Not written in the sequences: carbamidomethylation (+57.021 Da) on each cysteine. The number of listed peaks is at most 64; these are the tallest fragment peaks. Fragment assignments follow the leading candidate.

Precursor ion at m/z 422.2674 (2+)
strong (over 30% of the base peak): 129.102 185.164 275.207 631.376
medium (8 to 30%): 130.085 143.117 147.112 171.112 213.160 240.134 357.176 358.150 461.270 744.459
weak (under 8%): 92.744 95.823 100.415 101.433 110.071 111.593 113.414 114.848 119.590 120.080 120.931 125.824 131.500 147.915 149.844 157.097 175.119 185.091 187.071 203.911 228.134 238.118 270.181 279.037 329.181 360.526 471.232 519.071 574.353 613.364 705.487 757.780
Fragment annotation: 129.102 [y1-H2O]; 130.085 [y1-NH3]; 143.117 [int(IG-CO)]; 147.112 [y1]; 171.112 [int(IG)]; 185.164 [a2]; 187.071 [int(GE)]; 213.160 [b2]; 228.134 [int(GIG)]; 270.181 [b3]; 275.207 [y2]; 357.176 [int(GIGE)]; 461.270 [y4]; 574.353 [y5]; 613.364 [y6-H2O]; 631.376 [y6]; 744.459 [y7]
Match: VIGIGEKK
Reliability: 99%
PTMs: none; Chemical formula: C38H70N10O11; Monoisotopic mass: 842.5226 Da; Precursor error: -2.7 ppm; Explained intensity: 78%; Bonds covered: 6 of 7; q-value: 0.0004; From protein: HTH OST-type domain-containing protein (Fjoh_2410, A5FH80); Protein's organism: Flavobacterium johnsoniae; Measured neutral mass: 842.520 Da; Order not fixed by the main ion series: G5-E6

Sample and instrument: Sample origin: Flavobacterium johnsoniae UW101. Conditions of this sample: strain: UW101; extract: SDS-PAGE gel bands, trypsin digest. The digestion used trypsin. The mass spectrometer was Orbitrap Fusion Lumos.